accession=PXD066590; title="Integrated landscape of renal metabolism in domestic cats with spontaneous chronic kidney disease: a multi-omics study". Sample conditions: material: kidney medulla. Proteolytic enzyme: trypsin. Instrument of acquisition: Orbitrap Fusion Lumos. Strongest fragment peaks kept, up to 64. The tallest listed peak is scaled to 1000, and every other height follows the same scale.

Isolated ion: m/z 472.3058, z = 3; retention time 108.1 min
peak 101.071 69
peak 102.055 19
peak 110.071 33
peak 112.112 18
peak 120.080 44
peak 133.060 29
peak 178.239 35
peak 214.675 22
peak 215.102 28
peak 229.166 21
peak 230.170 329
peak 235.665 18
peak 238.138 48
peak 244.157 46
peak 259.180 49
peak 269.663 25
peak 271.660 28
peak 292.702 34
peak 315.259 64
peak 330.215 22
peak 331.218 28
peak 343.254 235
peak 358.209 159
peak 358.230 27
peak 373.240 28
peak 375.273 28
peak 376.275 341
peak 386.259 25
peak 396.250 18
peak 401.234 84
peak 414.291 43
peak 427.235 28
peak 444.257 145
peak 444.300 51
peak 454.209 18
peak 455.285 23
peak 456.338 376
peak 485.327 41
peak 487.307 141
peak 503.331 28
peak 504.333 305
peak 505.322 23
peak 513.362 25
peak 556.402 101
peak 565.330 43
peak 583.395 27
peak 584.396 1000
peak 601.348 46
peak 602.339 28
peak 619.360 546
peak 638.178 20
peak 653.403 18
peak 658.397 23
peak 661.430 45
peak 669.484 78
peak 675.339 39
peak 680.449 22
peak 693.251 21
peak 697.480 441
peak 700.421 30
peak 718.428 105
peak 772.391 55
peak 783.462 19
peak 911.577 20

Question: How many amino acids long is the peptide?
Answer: Length: 8 residues.

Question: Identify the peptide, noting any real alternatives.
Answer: (+229.16)-IIQIVDQK(+229.16)
How sure: confident
Competing matches: none close

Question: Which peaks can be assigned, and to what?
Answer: 376.275 [y1]; 504.333 [y2]; 619.360 [y3]; 718.428 [y4]; 343.254 [b1]; 456.338 [b2]; 584.396 [b3]; 697.480 [b4]; 911.577 [b6]; 487.307 [y2-NH3]; 244.157 [y2-NH3(2+)]; 601.348 [y3-H2O]; 602.339 [y3-NH3]; 700.421 [y4-H2O]; 680.449 [b4-NH3]; 315.259 [a1]; 556.402 [a3]; 669.484 [a4]; 215.102 [VD internal]; 101.071 [Imm-Q]; 230.170 [intact tag]

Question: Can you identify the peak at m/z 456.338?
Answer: Assignment for m/z 456.338: b2, i.e. the first 2 residues (II), charge 1+.

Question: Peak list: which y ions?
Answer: y1, y2, y3 and y4.

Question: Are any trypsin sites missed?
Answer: No, none.